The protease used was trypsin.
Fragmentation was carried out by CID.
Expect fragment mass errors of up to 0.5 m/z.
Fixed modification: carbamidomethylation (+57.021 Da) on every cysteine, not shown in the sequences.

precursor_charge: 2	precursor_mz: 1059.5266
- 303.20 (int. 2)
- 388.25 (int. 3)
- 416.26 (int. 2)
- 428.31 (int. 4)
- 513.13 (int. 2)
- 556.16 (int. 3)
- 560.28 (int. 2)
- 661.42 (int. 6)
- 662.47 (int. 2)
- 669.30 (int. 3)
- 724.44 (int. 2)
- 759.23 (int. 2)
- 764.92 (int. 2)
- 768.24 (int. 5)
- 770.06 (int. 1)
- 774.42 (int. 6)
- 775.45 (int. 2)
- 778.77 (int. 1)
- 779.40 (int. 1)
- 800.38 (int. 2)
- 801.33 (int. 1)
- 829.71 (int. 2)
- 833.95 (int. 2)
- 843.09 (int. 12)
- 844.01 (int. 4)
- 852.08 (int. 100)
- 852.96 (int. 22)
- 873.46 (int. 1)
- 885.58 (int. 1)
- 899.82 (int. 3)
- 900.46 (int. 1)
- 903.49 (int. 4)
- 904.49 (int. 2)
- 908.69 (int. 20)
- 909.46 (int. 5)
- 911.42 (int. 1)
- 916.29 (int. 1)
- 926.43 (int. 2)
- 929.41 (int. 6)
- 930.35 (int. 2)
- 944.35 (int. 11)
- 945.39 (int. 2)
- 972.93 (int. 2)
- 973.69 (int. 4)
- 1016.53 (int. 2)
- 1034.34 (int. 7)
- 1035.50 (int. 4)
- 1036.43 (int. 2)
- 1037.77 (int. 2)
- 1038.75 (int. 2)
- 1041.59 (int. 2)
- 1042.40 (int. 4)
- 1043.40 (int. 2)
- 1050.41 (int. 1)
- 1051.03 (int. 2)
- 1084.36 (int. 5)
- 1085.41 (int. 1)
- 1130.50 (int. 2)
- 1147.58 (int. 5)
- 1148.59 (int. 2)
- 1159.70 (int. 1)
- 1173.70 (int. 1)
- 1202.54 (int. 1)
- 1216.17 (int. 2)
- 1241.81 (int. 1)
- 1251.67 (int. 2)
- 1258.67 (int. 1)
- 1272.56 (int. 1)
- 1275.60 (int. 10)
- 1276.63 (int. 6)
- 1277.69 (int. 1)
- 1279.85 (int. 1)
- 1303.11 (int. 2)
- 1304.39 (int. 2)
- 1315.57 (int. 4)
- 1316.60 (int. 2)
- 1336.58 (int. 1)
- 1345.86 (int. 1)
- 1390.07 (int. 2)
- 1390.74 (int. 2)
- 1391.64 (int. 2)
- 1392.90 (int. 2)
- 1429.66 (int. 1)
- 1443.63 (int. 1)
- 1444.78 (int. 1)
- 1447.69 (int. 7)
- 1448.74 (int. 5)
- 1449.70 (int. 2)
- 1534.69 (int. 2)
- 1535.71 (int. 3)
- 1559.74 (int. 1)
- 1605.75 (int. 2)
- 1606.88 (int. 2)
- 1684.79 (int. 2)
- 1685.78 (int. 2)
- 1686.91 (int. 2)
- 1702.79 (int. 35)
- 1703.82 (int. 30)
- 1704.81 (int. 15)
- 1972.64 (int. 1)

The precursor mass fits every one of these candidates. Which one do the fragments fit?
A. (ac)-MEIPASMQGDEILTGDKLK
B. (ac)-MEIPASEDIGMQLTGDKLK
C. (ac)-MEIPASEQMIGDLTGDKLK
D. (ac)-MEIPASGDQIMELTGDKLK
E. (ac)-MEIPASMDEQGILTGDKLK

Choice D ((ac)-MEIPASGDQIMELTGDKLK). b and y ions matched to peaks: 19 for A, 20 for B, 18 for C, 24 for D and 19 for E.

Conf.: high
Assignments:
852.08 y16^2
1702.79 y16
1703.82 y16 iso1
908.69 y17^2
843.09 y16-H2O^2
1275.60 y11
1034.34 y9
1447.69 y13
1276.63 y11 iso1
661.42 y6
774.42 y7
1147.58 y10
1084.36 b10
1448.74 y13 iso1
903.49 y8
1035.50 y9 iso1
388.25 y3
556.16 a5
416.26 b3
972.93 y18^2
1534.69 y14
560.28 y5
1130.50 y10-NH3
1148.59 y10 iso1
775.45 y7 iso1
904.49 y8 iso1
662.47 y6 iso1
1085.41 b10 iso1